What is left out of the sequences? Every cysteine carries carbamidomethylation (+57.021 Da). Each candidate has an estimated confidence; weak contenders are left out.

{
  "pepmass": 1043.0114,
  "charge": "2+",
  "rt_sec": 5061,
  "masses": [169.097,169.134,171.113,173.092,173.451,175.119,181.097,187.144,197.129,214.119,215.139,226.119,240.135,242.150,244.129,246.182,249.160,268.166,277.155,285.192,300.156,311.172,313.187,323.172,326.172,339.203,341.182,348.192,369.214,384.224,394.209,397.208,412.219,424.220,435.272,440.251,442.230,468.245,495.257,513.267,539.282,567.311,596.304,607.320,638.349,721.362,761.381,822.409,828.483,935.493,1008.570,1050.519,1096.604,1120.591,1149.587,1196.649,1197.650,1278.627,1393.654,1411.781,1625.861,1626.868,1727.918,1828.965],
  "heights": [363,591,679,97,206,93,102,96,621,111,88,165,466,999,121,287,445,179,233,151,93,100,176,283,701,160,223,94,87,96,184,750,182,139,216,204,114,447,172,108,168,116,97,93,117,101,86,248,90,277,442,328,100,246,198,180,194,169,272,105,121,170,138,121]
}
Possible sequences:
- YIATDKDEVDITNGDFLR, probability 99%
Calculated monoisotopic mass: 2084.0062 Da
Bonds covered: 13 of 17
Neutral mass: 2084.008 Da
Residues whose order the peaks leave open: Y1-I2, T4-D5, G14-D15, F16-L17
Identified fragments:
  175.12 y1
  249.16 a2
  277.16 b2
  348.19 b3
  435.27 y3
  607.32 y5
  721.36 y6
  761.38 y13++
  822.41 y7
  935.49 y8
  1050.52 y9
  1149.59 y10
  1278.63 y11
  1393.65 y12

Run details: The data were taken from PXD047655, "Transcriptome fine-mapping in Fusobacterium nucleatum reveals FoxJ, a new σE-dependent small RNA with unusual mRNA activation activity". Species sampled: Fusobacterium nucleatum subsp. nucleatum ATCC 23726. Sample conditions: strain: ATCC 23726; material: cells; genome: NZ_CP028109.1. Cleavage enzyme: trypsin. Fragmentation by HCD; spectra measured on Orbitrap Fusion.